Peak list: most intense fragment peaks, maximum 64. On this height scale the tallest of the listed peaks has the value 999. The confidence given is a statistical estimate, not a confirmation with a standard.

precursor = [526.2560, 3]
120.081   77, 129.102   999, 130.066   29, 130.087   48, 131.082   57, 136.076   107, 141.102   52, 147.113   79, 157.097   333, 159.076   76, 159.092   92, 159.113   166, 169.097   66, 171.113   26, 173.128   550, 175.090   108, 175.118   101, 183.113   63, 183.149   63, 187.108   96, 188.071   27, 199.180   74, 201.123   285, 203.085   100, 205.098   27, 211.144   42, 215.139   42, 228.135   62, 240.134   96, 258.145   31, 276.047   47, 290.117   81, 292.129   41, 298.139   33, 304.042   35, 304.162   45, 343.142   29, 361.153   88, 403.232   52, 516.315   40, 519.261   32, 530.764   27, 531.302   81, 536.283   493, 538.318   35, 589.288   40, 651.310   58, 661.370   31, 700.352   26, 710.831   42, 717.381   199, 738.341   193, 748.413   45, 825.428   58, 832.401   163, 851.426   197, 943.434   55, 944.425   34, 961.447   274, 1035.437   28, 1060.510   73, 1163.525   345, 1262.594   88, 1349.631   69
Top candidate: GVASVCVEDWNNRK (0.99)
Error: -0.1 ppm
Intensity explained: 57%
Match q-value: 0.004
Protein: Immunoglobulin heavy constant mu (Ighm, P01872)
Position in protein: 287-300
Taxon: Mus musculus
Neutral mass: 1575.746 Da
Peak labels: 129.102 = a2+, 130.087 = y1-NH3+, 131.082 = internal AS-CO, 147.113 = y1+, 157.097 = b2+, 159.076 = internal AS, 159.092 = immonium W, 159.113 = internal SV-CO, 169.097 = internal SV-H2O, 171.113 = internal VA, 175.090 = internal VC-CO, 187.108 = internal SV, 203.085 = internal VC, 228.135 = b3+, 240.134 = internal VAS-H2O, 258.145 = internal VAS, 290.117 = internal SVC, 361.153 = internal ASVC, 530.764 = y8++, 531.302 = y4+, 700.352 = y5-NH3+, 710.831 = y12++, 717.381 = y5+, 832.401 = y6+, 943.434 = y7-H2O+, 944.425 = y7-NH3+, 961.447 = y7+, 1060.510 = y8+, 1163.525 = y9+, 1262.594 = y10+, 1349.631 = y11+

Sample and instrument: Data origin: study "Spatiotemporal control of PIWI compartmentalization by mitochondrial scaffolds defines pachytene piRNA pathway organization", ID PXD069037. The sample material stems from Mus musculus. Conditions of this sample: material: testis; genotype: wild type; time: adult; extract: immunoprecipitate. The digesting enzyme was trypsin. Spectra were acquired on Q Exactive. Fragment m/z values are singly charged equivalents where a charge could be assigned, and as recorded otherwise.